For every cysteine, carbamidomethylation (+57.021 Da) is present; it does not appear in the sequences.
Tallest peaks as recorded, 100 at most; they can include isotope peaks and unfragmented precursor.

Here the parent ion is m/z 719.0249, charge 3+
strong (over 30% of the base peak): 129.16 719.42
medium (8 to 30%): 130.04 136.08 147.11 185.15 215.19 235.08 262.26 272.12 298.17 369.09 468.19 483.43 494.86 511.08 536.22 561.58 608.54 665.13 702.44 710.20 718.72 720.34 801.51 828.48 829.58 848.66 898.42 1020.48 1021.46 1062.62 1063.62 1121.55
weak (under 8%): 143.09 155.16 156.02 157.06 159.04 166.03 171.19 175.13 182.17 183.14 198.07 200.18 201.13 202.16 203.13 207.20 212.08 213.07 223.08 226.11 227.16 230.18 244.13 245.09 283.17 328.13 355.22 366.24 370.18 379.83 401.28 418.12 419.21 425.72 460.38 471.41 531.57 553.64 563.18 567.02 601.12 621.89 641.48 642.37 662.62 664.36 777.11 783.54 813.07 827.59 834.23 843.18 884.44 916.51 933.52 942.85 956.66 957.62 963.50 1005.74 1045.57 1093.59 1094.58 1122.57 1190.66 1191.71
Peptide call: KAAEATGATYEPHPAEAVVN[Deamidated]K (firm, 99%)
PTMs: deamidation on N20
Molecular formula: C94H147N25O33
Share of listed intensity explained: 28%
Backbone bonds with an ion: 11 of 20
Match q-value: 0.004
Protein match: 3-hydroxyacyl-CoA dehydrogenase (MSMEG_5720, A0R465)
Protein positions: 569-589
Taxon: Mycolicibacterium smegmatis
Observed mass: 2154.053 Da
Identified fragments:
129.16 → y1-H2O
136.08 → immonium Y
147.11 → y1
182.17 → b2-H2O
183.14 → b2-NH3
200.18 → b2
244.13 → y2-H2O
262.26 → y2
401.28 → b9++
460.38 → y4
642.37 → y6-H2O
664.36 → b13++
801.51 → b9
813.07 → b16++
828.48 → y8
829.58 → y8 isotope
843.18 → y16++
848.66 → b17++
1062.62 → y10
1063.62 → y10 isotope
1093.59 → b11
1190.66 → b12
1191.71 → y11

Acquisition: Sample species: Mycolicibacterium smegmatis. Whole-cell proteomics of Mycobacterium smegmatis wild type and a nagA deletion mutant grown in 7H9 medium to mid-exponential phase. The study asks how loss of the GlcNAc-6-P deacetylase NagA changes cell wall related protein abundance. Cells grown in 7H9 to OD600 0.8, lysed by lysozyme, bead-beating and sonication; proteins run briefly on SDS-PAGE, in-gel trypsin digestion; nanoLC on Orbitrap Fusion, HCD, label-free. Recorded for this sample: material: whole cells; medium: Middlebrook 7H9; time: mid-exponential phase (OD600 0.8); genotype: wild type. Peptides were produced with trypsin as the protease. Run on Orbitrap Fusion. The fragment scans are low resolution (about ±0.5 m/z).